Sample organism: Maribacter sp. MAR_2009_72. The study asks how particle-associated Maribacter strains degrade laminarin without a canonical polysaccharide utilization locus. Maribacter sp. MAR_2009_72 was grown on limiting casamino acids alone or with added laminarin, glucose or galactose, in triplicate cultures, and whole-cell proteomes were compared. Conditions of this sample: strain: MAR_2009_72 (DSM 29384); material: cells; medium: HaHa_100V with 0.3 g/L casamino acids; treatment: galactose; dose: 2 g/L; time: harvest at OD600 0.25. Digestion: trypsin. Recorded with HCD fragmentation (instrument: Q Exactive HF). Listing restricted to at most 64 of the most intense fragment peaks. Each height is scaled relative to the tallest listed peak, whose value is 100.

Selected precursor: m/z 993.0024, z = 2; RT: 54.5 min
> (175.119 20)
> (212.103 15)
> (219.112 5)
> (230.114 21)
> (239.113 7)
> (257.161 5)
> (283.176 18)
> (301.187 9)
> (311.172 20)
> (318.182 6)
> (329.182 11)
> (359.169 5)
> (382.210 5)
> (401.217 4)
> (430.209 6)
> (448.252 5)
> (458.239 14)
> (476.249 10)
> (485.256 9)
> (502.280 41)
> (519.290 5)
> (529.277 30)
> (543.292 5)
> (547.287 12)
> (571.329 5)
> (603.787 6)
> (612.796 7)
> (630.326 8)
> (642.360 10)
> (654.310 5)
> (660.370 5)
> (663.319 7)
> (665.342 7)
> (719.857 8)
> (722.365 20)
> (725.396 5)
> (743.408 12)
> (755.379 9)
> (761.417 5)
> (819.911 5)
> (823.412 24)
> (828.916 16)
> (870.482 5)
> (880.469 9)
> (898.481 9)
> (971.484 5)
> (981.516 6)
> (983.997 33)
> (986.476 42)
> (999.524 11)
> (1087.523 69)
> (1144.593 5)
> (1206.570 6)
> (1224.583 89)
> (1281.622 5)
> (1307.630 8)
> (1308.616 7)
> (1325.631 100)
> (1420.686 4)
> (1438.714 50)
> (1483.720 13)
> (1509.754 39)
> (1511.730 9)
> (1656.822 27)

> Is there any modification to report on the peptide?
No reportable modification.

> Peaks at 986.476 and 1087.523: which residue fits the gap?
Measured gap 101.047 versus residue mass 101.048: a match to threonine (T).

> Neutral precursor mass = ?
Computed: 1983.990 Da. Method: (m/z − 1.00728) × 2.

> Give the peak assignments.
175.119 y1
502.280 y4
665.342 y5
722.365 y6
823.412 y7
986.476 y8
1087.523 y9
1224.583 y10
612.796 y10++
1325.631 y11
663.319 y11++
1438.714 y12
719.857 y12++
1509.754 y13
755.379 y13++
1656.822 y14
828.916 y14++
230.114 b3
329.182 b4
476.249 b5
547.287 b6
660.370 b7
761.417 b8
898.481 b9
999.524 b10
1483.720 b14
257.161 y2-NH3
485.256 y4-NH3
1206.570 y10-H2O
603.787 y10-H2O++
1307.630 y11-H2O
654.310 y11-H2O++
819.911 y14-H2O++
212.103 b3-H2O
311.172 b4-H2O
458.239 b5-H2O
529.277 b6-H2O
642.360 b7-H2O
743.408 b8-H2O
880.469 b9-H2O
981.516 b10-H2O
301.187 a4
448.252 a5
519.290 a6
870.482 a9
983.997 precursor-H2O++
219.112 FA internal
239.113 TH internal
318.182 VFA internal

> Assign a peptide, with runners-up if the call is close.
1) AGTVFALTHTYTGYPMVR [almost certain]

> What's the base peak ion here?
The annotation at m/z 1325.631 is y11, which stands for the last 11 residues (THTYTGYPMVR), charge 1+.